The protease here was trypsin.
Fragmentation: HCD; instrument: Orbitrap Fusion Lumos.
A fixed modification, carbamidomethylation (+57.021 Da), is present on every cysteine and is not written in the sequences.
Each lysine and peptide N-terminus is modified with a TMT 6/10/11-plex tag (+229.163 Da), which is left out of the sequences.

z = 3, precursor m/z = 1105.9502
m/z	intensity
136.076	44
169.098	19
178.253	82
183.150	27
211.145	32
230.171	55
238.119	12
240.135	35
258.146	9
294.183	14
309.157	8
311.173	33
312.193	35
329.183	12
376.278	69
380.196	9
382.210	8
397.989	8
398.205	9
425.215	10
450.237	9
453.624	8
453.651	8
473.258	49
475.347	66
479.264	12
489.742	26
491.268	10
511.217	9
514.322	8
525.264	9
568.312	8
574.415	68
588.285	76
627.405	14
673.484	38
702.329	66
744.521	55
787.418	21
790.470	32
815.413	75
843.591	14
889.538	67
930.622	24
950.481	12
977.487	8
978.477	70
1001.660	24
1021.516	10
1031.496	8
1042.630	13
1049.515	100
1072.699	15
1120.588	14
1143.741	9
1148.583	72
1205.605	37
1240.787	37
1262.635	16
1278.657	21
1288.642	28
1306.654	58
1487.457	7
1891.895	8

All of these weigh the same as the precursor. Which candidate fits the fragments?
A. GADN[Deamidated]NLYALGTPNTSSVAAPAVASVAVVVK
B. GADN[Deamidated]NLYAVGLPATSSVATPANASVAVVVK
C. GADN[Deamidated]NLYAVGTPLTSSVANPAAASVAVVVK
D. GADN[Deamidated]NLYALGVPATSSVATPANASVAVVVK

C. Matches (b and y ions) = 14 for A, 16 for B, 20 for C and 14 for D.

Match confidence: strong
Matched peaks: 1049.515 b8; 588.285 b4; 815.413 b6; 1148.583 b9; 978.477 b7; 376.278 y1; 574.415 y3; 475.347 y2; 702.329 b5; 1306.654 b11; 744.521 y5; 230.171 whole tag; 473.258 b3; 136.076 imm. Y; 673.484 y4; 1205.605 b10; 1240.787 y11; 312.193 internal TPL; 240.135 internal PAA; 311.173 internal PAAA; 211.145 internal PL; 1288.642 b11-H2O; 183.150 internal PL-CO; 1001.660 y8; 930.622 y7; 787.418 a6; 1278.657 a11; 169.098 internal PA; 1072.699 y9; 843.591 y6; 1120.588 a9; 294.183 internal TPL-H2O; 950.481 a7; 329.183 internal AVGT; 1021.516 a8; 398.205 internal PAAAS; 1143.741 y10; 258.146 internal VGT; 1031.496 b8-H2O; 382.210 internal VANP